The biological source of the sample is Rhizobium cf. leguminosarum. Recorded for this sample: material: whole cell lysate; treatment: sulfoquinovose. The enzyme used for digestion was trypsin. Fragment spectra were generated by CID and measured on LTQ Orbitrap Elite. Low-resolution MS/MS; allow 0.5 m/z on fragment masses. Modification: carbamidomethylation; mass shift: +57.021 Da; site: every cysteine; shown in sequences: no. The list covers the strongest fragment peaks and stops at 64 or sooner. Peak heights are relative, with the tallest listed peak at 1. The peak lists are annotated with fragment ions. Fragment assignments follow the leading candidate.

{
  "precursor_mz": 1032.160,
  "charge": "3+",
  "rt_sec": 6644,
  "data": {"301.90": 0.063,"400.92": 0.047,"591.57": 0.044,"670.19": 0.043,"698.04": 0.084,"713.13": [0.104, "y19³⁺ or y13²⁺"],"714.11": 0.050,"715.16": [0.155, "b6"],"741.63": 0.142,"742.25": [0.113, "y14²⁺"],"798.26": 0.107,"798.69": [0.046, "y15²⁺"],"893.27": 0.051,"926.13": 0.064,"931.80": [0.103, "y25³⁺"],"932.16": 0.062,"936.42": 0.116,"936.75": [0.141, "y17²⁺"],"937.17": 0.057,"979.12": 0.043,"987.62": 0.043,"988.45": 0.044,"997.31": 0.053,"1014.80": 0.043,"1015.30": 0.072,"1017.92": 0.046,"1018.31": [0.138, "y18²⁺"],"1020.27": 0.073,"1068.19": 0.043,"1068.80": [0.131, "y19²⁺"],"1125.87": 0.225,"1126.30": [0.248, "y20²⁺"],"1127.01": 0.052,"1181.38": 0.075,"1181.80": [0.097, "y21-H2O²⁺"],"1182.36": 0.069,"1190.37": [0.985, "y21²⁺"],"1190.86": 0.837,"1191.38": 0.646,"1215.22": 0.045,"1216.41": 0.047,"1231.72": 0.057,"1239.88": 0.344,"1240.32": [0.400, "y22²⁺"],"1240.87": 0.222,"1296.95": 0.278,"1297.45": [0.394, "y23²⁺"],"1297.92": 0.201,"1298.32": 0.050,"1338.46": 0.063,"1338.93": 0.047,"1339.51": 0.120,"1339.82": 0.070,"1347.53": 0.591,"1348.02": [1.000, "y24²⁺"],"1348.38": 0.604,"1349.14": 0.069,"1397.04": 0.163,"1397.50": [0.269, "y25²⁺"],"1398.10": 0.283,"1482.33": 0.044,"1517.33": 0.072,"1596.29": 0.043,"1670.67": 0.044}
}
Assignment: DWVTNVEDTYYLIGTAAGPHPYPEMVR (high)
Modified residues: none; Chemical formula: C141H204N34O43S; Calculated monoisotopic mass: 3093.4542 Da; Backbone bonds with an ion: 11 of 26; Order not fixed by the main ion series: D1-W2, Y11-L12, G14-R27